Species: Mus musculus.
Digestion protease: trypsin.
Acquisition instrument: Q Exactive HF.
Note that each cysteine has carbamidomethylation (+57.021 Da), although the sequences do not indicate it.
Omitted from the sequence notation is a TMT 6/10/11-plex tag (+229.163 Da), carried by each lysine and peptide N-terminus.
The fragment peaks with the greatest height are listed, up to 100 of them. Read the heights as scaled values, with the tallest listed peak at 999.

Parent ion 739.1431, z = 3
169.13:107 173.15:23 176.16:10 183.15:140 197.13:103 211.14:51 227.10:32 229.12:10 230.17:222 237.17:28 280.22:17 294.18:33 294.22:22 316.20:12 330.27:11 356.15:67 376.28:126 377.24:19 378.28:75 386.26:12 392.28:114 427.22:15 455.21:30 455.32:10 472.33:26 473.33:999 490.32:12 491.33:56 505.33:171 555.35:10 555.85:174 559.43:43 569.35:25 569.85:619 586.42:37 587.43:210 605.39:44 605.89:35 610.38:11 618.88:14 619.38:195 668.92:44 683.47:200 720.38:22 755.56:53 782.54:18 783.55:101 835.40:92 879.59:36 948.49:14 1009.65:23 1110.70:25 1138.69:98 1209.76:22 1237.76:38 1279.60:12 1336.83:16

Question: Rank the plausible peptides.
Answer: KPVPEEVVPVPIPK
Conf.: almost certain
Other contenders: n/a

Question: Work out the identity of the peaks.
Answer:
169.13	internal PV-CO
183.15	internal PI-CO
197.13	internal PV
211.14	internal PI
227.10	internal PE
229.12	internal EV
230.17	intact tag
237.17	y2(2+)
294.18	internal PVP
294.22	b1(2+)
356.15	internal PEE
376.28	y1
392.28	b3(2+)
455.21	internal VPEE
455.32	y2-H2O
473.33	y2
505.33	b5(2+)
559.43	a1
569.85	b6(2+)
586.42	y3
587.43	b1
610.38	b7-H2O(2+)
619.38	b7(2+)
668.92	b8(2+)
683.47	y4
755.56	a3
782.54	y5
783.55	b3
879.59	y6
1009.65	b5
1110.70	a6
1138.69	b6
1209.76	a7
1237.76	b7
1336.83	b8

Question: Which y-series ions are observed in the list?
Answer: y1, y2, y3, y4, y5 and y6.

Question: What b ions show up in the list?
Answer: b1, b3, b5, b6, b7 and b8.

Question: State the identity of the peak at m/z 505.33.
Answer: That's b5(2+) at m/z 505.33, in other words the first 5 residues (KPVPE), charge 2+.

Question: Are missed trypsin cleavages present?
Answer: None.